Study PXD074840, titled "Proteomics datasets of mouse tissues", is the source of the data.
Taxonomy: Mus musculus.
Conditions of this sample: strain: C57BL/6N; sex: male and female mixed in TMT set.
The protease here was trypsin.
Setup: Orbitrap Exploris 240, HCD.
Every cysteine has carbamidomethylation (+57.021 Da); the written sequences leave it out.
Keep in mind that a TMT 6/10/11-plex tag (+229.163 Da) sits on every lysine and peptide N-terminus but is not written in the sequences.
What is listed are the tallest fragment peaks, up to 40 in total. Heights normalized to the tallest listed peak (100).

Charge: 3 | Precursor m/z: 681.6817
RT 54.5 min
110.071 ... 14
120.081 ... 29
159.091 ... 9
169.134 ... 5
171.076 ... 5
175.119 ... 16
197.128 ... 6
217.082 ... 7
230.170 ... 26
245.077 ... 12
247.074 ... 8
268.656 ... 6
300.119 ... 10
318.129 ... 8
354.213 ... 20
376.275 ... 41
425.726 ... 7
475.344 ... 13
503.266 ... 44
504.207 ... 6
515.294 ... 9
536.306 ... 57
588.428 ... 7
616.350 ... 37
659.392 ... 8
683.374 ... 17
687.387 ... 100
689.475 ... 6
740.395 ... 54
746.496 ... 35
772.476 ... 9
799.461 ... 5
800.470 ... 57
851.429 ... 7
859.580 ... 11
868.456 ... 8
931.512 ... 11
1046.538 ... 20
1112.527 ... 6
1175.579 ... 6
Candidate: TGDIALMDEQGFCK
Assignment confidence: 99%
Modified residues: only the fixed ones
Formula: C82[13C]8H145N19[15N]2O28S2
Theoretical neutral mass: 2042.0218 Da
Matched intensity: 75%
Cleavages seen: 11 of 13
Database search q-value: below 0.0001
Protein's organism: Mus musculus
Stretches of unproven order: T1-D3
Assignments:
immonium F: 120.081
int(DE-CO): 217.082
cleaved tag: 230.170
int(DE): 245.077
int(MD): 247.074
y2(2+): 268.656
y1: 376.275
b3: 503.266
y2: 536.306
b4: 616.350
a5: 659.392
y3: 683.374
b5: 687.387
y4: 740.395
a6: 772.476
b6: 800.470
y5-NH3: 851.429
y5: 868.456
b7: 931.512
b8: 1046.538
y7: 1112.527
b9: 1175.579